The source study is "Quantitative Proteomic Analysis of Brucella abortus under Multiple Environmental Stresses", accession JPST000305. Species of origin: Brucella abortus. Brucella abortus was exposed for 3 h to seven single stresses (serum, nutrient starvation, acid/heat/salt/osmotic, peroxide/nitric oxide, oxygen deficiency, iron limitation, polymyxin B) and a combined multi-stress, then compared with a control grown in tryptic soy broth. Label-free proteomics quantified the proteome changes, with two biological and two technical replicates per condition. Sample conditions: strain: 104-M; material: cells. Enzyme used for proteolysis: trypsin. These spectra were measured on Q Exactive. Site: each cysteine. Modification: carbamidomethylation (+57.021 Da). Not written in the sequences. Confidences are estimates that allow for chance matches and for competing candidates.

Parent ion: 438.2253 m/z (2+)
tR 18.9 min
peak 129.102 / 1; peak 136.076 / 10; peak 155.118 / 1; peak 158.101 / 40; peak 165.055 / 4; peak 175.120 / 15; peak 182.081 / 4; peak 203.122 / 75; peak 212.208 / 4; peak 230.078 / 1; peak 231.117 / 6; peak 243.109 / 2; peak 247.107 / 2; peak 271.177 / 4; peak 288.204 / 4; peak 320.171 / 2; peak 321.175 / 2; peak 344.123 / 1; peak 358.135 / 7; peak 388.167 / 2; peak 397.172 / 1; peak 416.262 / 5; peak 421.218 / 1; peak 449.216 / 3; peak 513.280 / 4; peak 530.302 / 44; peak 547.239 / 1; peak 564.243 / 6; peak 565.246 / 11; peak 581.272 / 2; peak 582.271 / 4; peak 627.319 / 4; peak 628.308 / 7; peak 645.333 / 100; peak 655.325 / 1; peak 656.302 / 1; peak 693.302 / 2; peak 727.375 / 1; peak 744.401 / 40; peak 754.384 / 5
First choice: MVDNQIR
ID confidence: secure, 99%
Other candidates: none
Chemical formula: C35H62N12O12S
Calculated monoisotopic mass: 874.4331 Da
Error: +3.4 ppm
Matched intensity: 74%
Bonds covered: 6 of 6
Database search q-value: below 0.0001
From protein: Protein-L-isoaspartate O-methyltransferase (BruAb1_0953, Q57DG9)
Protein positions: 12-18
Fragment matches: y1 at 175.120, a2 at 203.122, internal DN at 230.078, b2 at 231.117, internal NQ at 243.109, y2-NH3 at 271.177, y2 at 288.204, internal DNQ at 358.135, y3 at 416.262, y4-NH3 at 513.280, y4 at 530.302, y5-H2O at 627.319, y5-NH3 at 628.308, y5 at 645.333, y6-NH3 at 727.375, y6 at 744.401